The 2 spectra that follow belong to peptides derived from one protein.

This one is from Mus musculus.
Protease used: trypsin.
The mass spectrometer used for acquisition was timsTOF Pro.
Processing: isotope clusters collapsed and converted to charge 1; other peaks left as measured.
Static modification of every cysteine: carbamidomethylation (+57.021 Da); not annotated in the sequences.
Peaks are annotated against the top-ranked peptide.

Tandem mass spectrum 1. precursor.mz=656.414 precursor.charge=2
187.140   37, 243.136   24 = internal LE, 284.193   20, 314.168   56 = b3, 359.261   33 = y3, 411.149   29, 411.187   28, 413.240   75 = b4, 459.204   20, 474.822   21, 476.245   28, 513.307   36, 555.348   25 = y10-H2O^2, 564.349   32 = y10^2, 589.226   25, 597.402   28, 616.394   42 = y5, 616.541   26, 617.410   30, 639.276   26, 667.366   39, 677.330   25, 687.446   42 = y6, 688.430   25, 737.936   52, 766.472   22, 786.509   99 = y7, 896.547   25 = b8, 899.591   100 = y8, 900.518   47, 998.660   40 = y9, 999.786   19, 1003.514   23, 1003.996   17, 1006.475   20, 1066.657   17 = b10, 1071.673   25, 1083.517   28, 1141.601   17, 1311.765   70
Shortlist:
- ALEVLVAK[Lactyl]GLVK, probability 0.90

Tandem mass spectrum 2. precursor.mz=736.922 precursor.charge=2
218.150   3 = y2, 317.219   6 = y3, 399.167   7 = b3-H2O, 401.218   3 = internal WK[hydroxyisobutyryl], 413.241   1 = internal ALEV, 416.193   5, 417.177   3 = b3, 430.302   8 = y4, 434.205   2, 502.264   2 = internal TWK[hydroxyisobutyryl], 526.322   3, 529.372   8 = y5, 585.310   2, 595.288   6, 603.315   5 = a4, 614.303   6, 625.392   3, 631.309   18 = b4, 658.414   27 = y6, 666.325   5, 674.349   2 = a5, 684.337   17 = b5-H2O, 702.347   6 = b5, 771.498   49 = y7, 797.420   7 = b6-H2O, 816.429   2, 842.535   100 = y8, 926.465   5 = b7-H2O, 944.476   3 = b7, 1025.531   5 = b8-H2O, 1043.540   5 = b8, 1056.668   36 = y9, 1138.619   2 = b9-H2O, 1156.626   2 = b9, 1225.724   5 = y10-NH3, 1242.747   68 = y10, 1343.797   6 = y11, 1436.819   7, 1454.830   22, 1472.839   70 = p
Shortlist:
- ETWK[hydroxyisobutyryl]ALEVLVAK, probability 0.90

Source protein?
Aldo-keto reductase family 1 member A1 (Akr1a1, Q9JII6).

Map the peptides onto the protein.
ETWKALEVLVAK (142-153), ALEVLVAKGLVK (146-157).

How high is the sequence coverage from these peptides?
16 of 325 residues; coverage 5%.